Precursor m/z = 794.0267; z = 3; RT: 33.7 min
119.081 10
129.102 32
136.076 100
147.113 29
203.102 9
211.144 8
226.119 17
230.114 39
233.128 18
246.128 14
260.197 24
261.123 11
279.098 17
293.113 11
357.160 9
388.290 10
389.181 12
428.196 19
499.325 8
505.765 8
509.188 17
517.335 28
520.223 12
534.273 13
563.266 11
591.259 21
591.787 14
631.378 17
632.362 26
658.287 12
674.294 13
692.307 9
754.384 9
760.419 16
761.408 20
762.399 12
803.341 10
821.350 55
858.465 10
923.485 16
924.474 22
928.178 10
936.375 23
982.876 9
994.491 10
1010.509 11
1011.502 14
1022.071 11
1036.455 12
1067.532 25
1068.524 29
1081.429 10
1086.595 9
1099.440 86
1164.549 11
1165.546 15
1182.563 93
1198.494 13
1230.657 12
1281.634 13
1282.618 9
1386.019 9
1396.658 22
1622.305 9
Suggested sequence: YPQMATEYDVN(deam)GSYENEKIK (85%); else PYQMATEYDVN(deam)GSYENEKIK (15%)
The peaks leave doubt about the order of one residue pair.
Molecular formula: C104H154N24O38S
Bonds covered: 18 of 19
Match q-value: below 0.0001
Residues the ladder does not order: Y1-P2
Peak identities, taking the likeliest candidate:
119.081 10 ?
129.102 32 y1-H2O
136.076 100 imm Y
147.113 29 y1
203.102 9 ?
211.144 8 ?
226.119 17 PQ internal
230.114 39 ?
233.128 18 a2
246.128 14 ?
260.197 24 y2
261.123 11 b2
279.098 17 YD internal
293.113 11 EY internal
357.160 9 PQM internal
388.290 10 y3
389.181 12 b3
428.196 19 PQMA internal
499.325 8 y4-H2O
505.765 8 y8²⁺
509.188 17 TEYD internal
517.335 28 y4
520.223 12 b4
534.273 13 y9²⁺
563.266 11 a5
591.259 21 b5
591.787 14 y10²⁺
631.378 17 y5
632.362 26 ?
658.287 12 PQMATE internal
674.294 13 b6-H2O
692.307 9 b6
754.384 9 ?
760.419 16 y6
761.408 20 ?
762.399 12 ?
803.341 10 b7-H2O
821.350 55 b7
858.465 10 ?
923.485 16 y7
924.474 22 ?
928.178 10 ?
936.375 23 ?
982.876 9 ?
994.491 10 ?
1010.509 11 y8
1011.502 14 ?
1022.071 11 ?
1036.455 12 ?
1067.532 25 y9
1068.524 29 ?
1081.429 10 b9-H2O
1086.595 9 ?
1099.440 86 b9
1164.549 11 y10-H2O
1165.546 15 y10-NH3
1182.563 93 y10
1198.494 13 ?
1230.657 12 ?
1281.634 13 y11
1282.618 9 ?
1386.019 9 ?
1396.658 22 y12
1622.305 9 ?

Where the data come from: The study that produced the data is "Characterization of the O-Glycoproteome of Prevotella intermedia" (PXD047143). The material is from Prevotella intermedia ATCC 25611 = DSM 20706. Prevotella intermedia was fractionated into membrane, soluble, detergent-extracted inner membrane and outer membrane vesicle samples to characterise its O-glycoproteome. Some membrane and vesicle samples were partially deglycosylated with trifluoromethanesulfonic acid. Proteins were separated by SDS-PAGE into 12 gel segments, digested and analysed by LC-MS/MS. Sample details: strain: ATCC 25611. Protein digestion was performed with trypsin. Acquisition instrument: Orbitrap Fusion Lumos.